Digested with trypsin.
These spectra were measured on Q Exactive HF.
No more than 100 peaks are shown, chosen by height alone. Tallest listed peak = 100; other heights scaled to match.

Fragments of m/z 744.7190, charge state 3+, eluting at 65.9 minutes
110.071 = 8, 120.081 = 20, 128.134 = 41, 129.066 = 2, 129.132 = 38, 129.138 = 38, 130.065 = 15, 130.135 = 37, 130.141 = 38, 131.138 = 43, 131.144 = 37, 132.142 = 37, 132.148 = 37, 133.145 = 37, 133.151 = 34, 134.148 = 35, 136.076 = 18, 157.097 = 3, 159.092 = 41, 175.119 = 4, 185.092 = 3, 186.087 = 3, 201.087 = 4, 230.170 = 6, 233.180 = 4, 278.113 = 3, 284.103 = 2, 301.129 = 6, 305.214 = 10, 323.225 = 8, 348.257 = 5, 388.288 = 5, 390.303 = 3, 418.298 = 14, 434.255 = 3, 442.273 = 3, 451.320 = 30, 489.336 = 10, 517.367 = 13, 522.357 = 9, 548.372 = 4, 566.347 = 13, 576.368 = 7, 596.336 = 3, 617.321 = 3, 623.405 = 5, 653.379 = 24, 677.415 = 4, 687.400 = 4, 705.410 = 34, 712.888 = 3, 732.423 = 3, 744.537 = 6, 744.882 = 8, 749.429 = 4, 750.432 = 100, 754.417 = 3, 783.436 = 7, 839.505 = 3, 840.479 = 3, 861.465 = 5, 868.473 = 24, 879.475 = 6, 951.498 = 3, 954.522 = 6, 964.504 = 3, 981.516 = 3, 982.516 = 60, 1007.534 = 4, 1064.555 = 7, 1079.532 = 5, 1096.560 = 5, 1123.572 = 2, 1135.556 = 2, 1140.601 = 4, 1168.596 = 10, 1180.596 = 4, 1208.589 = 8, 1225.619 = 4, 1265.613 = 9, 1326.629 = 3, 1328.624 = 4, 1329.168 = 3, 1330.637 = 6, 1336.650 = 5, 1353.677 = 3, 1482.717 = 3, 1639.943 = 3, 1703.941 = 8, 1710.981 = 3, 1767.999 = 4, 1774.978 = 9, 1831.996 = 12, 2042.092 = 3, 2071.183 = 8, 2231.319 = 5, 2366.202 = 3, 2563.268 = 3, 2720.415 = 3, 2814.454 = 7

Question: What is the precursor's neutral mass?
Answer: Result 2231.135 Da; calc: (m/z − 1.00728) × 3.

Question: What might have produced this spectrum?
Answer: [TMTpro]-LASEYNWGGAEPSDK[TMTpro] (near certain)

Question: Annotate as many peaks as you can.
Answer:
  128.134 reporter ion
  129.066 int(GA)
  129.132 reporter ion
  129.138 reporter ion
  130.135 reporter ion
  130.141 reporter ion
  131.138 reporter ion
  131.144 reporter ion
  132.142 reporter ion
  132.148 reporter ion
  133.145 reporter ion
  133.151 reporter ion
  134.148 reporter ion
  136.076 Imm-Y
  157.097 int(PS-CO)
  159.092 Imm-W
  185.092 int(PS)
  186.087 int(GGA)
  201.087 int(AE)
  278.113 int(YN)
  301.129 int(NW)
  305.214 cleaved tag
  390.303 a1
  418.298 b1
  451.320 y1
  489.336 b2
  548.372 a3
  566.347 y2
  576.368 b3
  653.379 y3
  677.415 a4
  687.400 b4-H2O
  705.410 b4
  732.423 y4-H2O
  750.432 y4
  840.479 a5
  861.465 y5-H2O
  868.473 b5
  879.475 y5
  954.522 a6
  964.504 b6-H2O
  982.516 b6
  1007.534 y7
  1064.555 y8
  1140.601 a7
  1168.596 b7
  1208.589 b8-NH3
  1225.619 b8
  1265.613 b9-NH3
  1336.650 b10-NH3
  1353.677 b10
  1482.717 b11

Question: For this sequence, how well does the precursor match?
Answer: Theory gives m/z 744.7191; the error is then -0.2 ppm.

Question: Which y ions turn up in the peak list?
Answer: y1, y2, y3, y4, y5, y7 and y8.

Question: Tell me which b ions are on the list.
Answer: b1, b2, b3, b4, b5, b6, b7, b8, b10 and b11.